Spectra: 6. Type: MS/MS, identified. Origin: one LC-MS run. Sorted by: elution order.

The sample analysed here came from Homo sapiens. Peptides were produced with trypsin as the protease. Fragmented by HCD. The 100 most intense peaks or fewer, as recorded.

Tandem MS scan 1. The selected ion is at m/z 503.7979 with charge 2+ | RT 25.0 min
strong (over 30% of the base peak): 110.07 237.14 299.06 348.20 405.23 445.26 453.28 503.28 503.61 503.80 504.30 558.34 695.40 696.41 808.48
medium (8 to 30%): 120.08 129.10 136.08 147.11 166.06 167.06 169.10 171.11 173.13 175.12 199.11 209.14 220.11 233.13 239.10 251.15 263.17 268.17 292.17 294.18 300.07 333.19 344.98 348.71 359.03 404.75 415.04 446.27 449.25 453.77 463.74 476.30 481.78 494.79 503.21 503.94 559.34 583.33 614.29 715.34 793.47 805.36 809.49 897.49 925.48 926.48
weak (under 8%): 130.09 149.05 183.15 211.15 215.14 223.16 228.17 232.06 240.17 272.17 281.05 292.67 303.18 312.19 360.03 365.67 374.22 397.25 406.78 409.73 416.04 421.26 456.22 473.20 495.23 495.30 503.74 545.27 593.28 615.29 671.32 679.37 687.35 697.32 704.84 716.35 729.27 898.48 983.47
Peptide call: TPLHLAAQR
Match probability: 0.99
Theoretical neutral mass: 1005.5720 Da
Observed mass: 1005.581 Da
Annotation: 110.07 is imm(H), 171.11 is a2, 175.12 is y1, 199.11 is b2, 294.18 is b3-18, 303.18 is y2, 312.19 is b3, 348.20 is y6^2, 348.71 is y6^2 iso1, 374.22 is y3, 404.75 is y7^2, 421.26 is a4, 445.26 is y4, 449.25 is b4, 453.28 is y8^2, 453.77 is y8^2 iso1, 494.79 is prec-18^2, 495.30 is prec-18^2 iso1, 503.80 is prec^2, 504.30 is prec^2 iso1, 558.34 is y5, 559.34 is y5 iso1, 695.40 is y6, 696.41 is y6 iso1, 808.48 is y7, 809.49 is y7 iso1

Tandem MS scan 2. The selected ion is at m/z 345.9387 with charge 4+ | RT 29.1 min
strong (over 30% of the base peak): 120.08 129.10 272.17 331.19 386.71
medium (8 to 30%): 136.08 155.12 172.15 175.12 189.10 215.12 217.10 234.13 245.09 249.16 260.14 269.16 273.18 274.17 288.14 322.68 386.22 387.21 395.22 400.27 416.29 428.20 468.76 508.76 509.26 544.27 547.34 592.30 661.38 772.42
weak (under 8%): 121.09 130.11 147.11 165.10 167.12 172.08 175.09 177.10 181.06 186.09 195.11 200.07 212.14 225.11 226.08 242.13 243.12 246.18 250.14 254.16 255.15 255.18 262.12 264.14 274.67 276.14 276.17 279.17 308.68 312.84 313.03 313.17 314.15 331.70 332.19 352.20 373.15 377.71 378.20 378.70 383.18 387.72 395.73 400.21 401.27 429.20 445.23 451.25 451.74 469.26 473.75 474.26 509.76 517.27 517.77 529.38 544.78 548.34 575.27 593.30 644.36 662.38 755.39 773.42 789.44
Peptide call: KMANFQNFKPR
Match probability: 0.99
Theoretical neutral mass: 1379.7132 Da
Observed mass: 1379.726 Da
Annotation: 120.08 is imm(F), 121.09 is imm(F) iso1, 175.12 is y1, 186.09 is internal-AN, 234.13 is internal-NF-28, 242.13 is b2-18, 243.12 is b2-17, 254.16 is y2-18, 255.15 is y2-17, 260.14 is b2, 262.12 is internal-NF, 272.17 is y2, 273.18 is y2 iso1, 274.17 is y4^2, 274.67 is y4^2 iso1, 276.14 is internal-FQ, 276.17 is internal-FK, 288.14 is b5-17^2, 312.84 is y7^3, 313.17 is b3-18, 314.15 is b3-17, 322.68 is y5-17^2, 331.19 is y5^2, 331.70 is y5^2 iso1, 386.71 is y6-17^2, 387.21 is y6-17^2 iso1, 387.72 is y6-17^2 iso2, 395.22 is y6^2, 395.73 is y6^2 iso1, 400.27 is y3, 401.27 is y3 iso1, 428.20 is b4-17, 429.20 is b4-17 iso1, 445.23 is b4, 468.76 is y7^2, 469.26 is y7^2 iso1, 517.27 is y8-17^2, 517.77 is y8-17^2 iso1, 547.34 is y4, 548.34 is y4 iso1, 575.27 is b5-17, 592.30 is b5, 593.30 is b5 iso1, 644.36 is y5-17, 661.38 is y5, 662.38 is y5 iso1, 772.42 is y6-17, 773.42 is y6-17 iso1, 789.44 is y6

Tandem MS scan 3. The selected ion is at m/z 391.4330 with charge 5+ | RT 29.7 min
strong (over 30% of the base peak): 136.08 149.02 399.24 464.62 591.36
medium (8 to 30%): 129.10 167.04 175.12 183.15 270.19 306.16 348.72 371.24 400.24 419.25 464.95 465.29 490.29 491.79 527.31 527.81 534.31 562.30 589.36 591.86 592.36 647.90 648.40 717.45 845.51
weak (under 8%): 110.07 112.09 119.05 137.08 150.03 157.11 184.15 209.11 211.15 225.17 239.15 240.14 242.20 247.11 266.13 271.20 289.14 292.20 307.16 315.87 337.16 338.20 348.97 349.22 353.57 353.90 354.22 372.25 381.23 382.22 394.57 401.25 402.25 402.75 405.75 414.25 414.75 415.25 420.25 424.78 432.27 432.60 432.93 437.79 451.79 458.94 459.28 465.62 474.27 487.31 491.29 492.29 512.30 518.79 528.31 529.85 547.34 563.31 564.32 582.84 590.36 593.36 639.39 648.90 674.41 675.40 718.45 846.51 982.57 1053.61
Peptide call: RIEYPLKAHQKVAIMR
Match probability: 0.99
Theoretical neutral mass: 1952.1142 Da
Observed mass: 1952.129 Da
Annotation: 110.07 is imm(H), 112.09 is imm(R-17), 136.08 is imm(Y), 137.08 is imm(Y) iso1, 157.11 is y1-18, 175.12 is y1, 183.15 is internal-PL-28, 184.15 is internal-PL-28 iso1, 209.11 is internal-AH, 211.15 is internal-PL, 242.20 is a2, 266.13 is internal-HQ, 270.19 is b2, 271.20 is b2 iso1, 289.14 is y2-17, 306.16 is y2, 307.16 is y2 iso1, 337.16 is internal-AHQ, 371.24 is a3, 372.25 is a3 iso1, 381.23 is b3-18, 382.22 is b3-17, 394.57 is y10^3, 399.24 is b3, 400.24 is b3 iso1, 401.25 is b3 iso2, 414.75 is y7-17^2, 415.25 is y7-17^2 iso1, 419.25 is y3, 420.25 is y3 iso1, 432.27 is y11^3, 432.60 is y11^3 iso1, 432.93 is y11^3 iso2, 464.62 is y12^3, 464.95 is y12^3 iso1, 465.29 is y12^3 iso2, 465.62 is y12^3 iso3, 490.29 is y4, 491.29 is y4 iso1, 491.79 is y8^2, 492.29 is y8^2 iso1, 512.30 is b13^3, 518.79 is y9-17^2, 527.31 is y9^2, 527.81 is y9^2 iso1, 528.31 is y9^2 iso2, 534.31 is a4, 547.34 is internal-PLKAH, 562.30 is b4, 563.31 is b4 iso1, 582.84 is y10-17^2, 589.36 is y5, 590.36 is y5 iso1, 591.36 is y10^2, 591.86 is y10^2 iso1, 592.36 is y10^2 iso2, 639.39 is y11-17^2, 647.90 is y11^2, 648.40 is y11^2 iso1, 648.90 is y11^2 iso2, 675.40 is internal-PLKAHQ, 717.45 is y6, 718.45 is y6 iso1, 845.51 is y7, 846.51 is y7 iso1, 982.57 is y8, 1053.61 is y9

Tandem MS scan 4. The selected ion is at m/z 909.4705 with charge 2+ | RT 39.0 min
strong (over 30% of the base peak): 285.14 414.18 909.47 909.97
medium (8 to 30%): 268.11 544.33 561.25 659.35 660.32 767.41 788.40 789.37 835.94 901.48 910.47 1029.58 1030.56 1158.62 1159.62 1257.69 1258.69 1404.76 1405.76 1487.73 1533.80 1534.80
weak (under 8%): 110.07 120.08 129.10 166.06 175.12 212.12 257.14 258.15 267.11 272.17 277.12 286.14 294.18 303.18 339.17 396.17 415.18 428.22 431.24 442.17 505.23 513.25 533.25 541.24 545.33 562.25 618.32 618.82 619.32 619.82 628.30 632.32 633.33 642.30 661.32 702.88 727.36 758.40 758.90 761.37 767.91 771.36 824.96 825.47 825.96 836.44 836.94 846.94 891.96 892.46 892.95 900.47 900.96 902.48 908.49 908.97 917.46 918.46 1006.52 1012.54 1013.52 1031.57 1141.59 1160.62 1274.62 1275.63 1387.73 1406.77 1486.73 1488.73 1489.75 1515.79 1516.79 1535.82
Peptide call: FHEFVEKLQ(deam)DIQQR
Match probability: 0.99
Theoretical neutral mass: 1816.9108 Da
Observed mass: 1816.926 Da
Annotation: 110.07 is imm(H), 120.08 is imm(F), 175.12 is y1, 257.14 is a2, 258.15 is internal-EK, 267.11 is internal-HE, 277.12 is internal-EF, 285.14 is b2, 286.14 is b2 iso1, 303.18 is y2, 396.17 is b3-18, 414.18 is b3, 415.18 is b3 iso1, 431.24 is y3, 505.23 is internal-EFVE, 513.25 is internal-HEFV, 533.25 is a4, 544.33 is y4, 545.33 is y4 iso1, 561.25 is b4, 562.25 is b4 iso1, 632.32 is a5, 633.33 is a5 iso1, 659.35 is y5, 660.32 is b5, 661.32 is b5 iso1, 702.88 is y11^2, 758.40 is y12-18^2, 758.90 is y12-18^2 iso1, 761.37 is a6, 767.41 is y12^2, 767.91 is y12^2 iso1, 771.36 is b6-18, 788.40 is y6, 789.37 is b6, 835.94 is y13^2, 836.44 is y13^2 iso1, 836.94 is y13^2 iso2, 900.47 is prec-18^2, 900.96 is prec-17^2, 901.48 is y7, 902.48 is y7 iso1, 909.47 is prec^2, 909.97 is prec^2 iso1, 910.47 is prec^2 iso2, 917.46 is b7, 918.46 is b7 iso1, 1012.54 is b8-18, 1013.52 is b8-17, 1029.58 is y8, 1141.59 is y9-17, 1158.62 is y9, 1159.62 is y9 iso1, 1160.62 is y9 iso2, 1257.69 is y10, 1258.69 is y10 iso1, 1274.62 is b10, 1275.63 is b10 iso1, 1387.73 is y11-17, 1404.76 is y11, 1405.76 is y11 iso1, 1406.77 is y11 iso2, 1515.79 is y12-18, 1516.79 is y12-18 iso1, 1533.80 is y12, 1534.80 is y12 iso1, 1535.82 is y12 iso2

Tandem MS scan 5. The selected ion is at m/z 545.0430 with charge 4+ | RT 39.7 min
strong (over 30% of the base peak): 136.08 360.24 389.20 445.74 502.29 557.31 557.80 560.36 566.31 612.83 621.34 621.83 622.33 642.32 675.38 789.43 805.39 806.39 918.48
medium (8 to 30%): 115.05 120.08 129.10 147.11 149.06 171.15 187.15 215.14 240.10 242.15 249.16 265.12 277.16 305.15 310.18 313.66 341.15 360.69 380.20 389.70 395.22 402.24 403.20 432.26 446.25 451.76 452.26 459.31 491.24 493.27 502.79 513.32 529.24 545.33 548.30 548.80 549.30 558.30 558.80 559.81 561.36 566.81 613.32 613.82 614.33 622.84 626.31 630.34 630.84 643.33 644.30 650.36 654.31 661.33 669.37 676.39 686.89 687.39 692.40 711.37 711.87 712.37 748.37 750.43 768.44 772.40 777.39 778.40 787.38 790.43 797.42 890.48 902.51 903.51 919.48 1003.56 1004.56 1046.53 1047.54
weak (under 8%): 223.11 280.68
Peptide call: GGEERLYLQQTLNDTVGRK
Match probability: 0.99
Theoretical neutral mass: 2176.1236 Da
Observed mass: 2176.143 Da
Annotation: 115.05 is b2, 129.10 is y1-18, 136.08 is imm(Y), 147.11 is y1, 187.15 is internal-TL-28, 215.14 is internal-TL, 242.15 is internal-LQ, 249.16 is internal-LY-28, 265.12 is b5^2, 277.16 is internal-LY, 280.68 is y5^2, 360.24 is y3, 395.22 is y7^2, 403.20 is b7^2, 451.76 is y8^2, 452.26 is y8^2 iso1, 459.31 is y4, 502.29 is y9^2, 502.79 is y9^2 iso1, 529.24 is b5, 557.31 is y10-18^2, 557.80 is y10-17^2, 558.30 is y10-17^2 iso1, 558.80 is y10-17^2 iso2, 560.36 is y5, 561.36 is y5 iso1, 566.31 is y10^2, 566.81 is y10^2 iso1, 614.33 is a6, 621.34 is y11-18^2, 621.83 is y11-17^2, 622.33 is y11-17^2 iso1, 622.84 is y11-17^2 iso2, 630.34 is y11^2, 630.84 is y11^2 iso1, 642.32 is b6, 643.33 is b6 iso1, 675.38 is y6, 676.39 is y6 iso1, 686.89 is y12^2, 687.39 is y12^2 iso1, 772.40 is y7-17, 777.39 is a7, 778.40 is a7 iso1, 787.38 is b7-18, 789.43 is y7, 790.43 is y7 iso1, 805.39 is b7, 806.39 is b7 iso1, 890.48 is a8, 902.51 is y8, 903.51 is y8 iso1, 918.48 is b8, 919.48 is b8 iso1, 1003.56 is y9, 1004.56 is y9 iso1, 1046.53 is b9, 1047.54 is b9 iso1

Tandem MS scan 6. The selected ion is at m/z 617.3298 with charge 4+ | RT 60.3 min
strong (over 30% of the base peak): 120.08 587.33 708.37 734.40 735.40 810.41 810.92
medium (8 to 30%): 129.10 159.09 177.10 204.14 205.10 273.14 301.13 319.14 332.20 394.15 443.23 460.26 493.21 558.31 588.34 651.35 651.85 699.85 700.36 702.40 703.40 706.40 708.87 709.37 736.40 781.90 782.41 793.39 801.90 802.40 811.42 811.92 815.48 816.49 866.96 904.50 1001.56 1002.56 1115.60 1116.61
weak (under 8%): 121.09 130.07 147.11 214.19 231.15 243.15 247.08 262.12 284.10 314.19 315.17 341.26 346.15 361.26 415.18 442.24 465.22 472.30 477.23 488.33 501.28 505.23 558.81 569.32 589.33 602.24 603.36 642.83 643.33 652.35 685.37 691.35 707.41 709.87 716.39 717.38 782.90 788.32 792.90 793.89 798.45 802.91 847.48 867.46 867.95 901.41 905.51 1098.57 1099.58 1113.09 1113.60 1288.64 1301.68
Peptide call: KIVMDFLGFNWNWINKQQGK
Match probability: 0.99
Theoretical neutral mass: 2465.2678 Da
Observed mass: 2465.290 Da
Annotation: 120.08 is imm(F), 121.09 is imm(F) iso1, 129.10 is y1-18, 147.11 is y1, 159.09 is imm(W), 177.10 is internal-GF-28, 204.14 is y2, 205.10 is internal-GF, 214.19 is a2, 243.15 is internal-NK, 247.08 is internal-MD, 262.12 is internal-FN, 273.14 is internal-NW-28, 301.13 is internal-NW, 314.19 is y3-18, 315.17 is y3-17, 319.14 is internal-GFN, 332.20 is y3, 341.26 is b3, 346.15 is internal-VMD, 394.15 is internal-MDF, 415.18 is internal-NWN, 442.24 is y4-18, 443.23 is y4-17, 460.26 is y4, 472.30 is b4, 493.21 is internal-VMDF, 501.28 is y8^2, 505.23 is internal-GFNW, 558.31 is y9^2, 558.81 is y9^2 iso1, 569.32 is b5-18, 587.33 is b5, 642.83 is y10-17^2, 643.33 is y10-17^2 iso1, 651.35 is y10^2, 651.85 is y10^2 iso1, 652.35 is y10^2 iso2, 685.37 is y6-17, 699.85 is y11-17^2, 700.36 is y11-17^2 iso1, 702.40 is y6, 703.40 is y6 iso1, 706.40 is a6, 707.41 is a6 iso1, 708.37 is y11^2, 708.87 is y11^2 iso1, 709.37 is y11^2 iso2, 709.87 is y11^2 iso3, 716.39 is b6-18, 734.40 is b6, 735.40 is b6 iso1, 736.40 is b6 iso2, 781.90 is y12^2, 782.41 is y12^2 iso1, 782.90 is y12^2 iso2, 798.45 is y7-17, 801.90 is y13-17^2, 802.40 is y13-17^2 iso1, 802.91 is y13-17^2 iso2, 810.41 is y13^2, 810.92 is y13^2 iso1, 811.42 is y13^2 iso2, 811.92 is y13^2 iso3, 815.48 is y7, 816.49 is y7 iso1, 847.48 is b7, 866.96 is y14^2, 867.46 is y14^2 iso1, 867.95 is y14^2 iso2, 904.50 is b8, 905.51 is b8 iso1, 1001.56 is y8, 1002.56 is y8 iso1, 1098.57 is y9-17, 1099.58 is y9-17 iso1, 1115.60 is y9, 1116.61 is y9 iso1, 1301.68 is y10